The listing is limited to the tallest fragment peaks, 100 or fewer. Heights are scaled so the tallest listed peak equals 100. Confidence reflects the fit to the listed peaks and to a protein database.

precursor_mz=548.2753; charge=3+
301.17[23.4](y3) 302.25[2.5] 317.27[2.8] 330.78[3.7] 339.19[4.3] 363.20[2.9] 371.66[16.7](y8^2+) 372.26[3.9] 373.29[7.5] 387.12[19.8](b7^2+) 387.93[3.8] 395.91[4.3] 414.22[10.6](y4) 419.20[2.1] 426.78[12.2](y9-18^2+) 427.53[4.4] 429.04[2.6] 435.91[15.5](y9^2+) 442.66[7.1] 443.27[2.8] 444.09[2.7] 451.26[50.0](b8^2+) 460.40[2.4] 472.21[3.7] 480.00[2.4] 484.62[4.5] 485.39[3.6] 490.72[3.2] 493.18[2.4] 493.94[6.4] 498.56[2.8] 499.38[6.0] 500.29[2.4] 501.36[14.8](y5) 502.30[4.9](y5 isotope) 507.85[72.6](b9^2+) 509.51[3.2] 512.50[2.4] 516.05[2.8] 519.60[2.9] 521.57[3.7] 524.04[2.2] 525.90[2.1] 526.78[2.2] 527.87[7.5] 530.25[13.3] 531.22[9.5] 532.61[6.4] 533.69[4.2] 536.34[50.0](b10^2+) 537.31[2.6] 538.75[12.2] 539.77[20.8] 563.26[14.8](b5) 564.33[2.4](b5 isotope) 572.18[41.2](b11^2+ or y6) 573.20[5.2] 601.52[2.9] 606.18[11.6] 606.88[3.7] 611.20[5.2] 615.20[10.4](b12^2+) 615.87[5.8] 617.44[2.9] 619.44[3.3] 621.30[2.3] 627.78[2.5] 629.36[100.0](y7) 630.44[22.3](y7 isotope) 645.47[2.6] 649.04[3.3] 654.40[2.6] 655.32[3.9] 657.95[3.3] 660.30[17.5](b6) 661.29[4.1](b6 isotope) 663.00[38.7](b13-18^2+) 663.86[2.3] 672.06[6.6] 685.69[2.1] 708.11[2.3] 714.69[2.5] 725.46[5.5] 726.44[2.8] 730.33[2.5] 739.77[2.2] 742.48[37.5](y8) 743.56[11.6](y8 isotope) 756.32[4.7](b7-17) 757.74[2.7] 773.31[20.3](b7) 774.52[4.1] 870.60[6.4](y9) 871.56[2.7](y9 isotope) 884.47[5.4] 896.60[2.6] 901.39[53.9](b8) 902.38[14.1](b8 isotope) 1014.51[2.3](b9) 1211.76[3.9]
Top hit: ADM(ox)NDPLQIGASIPGK
Match confidence: 0.99
Elemental formula: C69H115N19O25S
Measured neutral mass: 1641.804 Da

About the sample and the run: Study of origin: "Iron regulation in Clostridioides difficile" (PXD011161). This one is from Clostridioides difficile 050-P50-2011. Sample details: material: cells (cytoplasmic proteome); genotype: wild type; treatment: low iron; dose: 0.2 µM iron; time: exponential growth phase; medium: Clostridium difficile minimal medium (CDMM). Proteins were cut into peptides with trypsin. Fragment spectra were generated by CID and measured on LTQ Orbitrap Elite. MS2 resolution: low (0.5 m/z tolerance).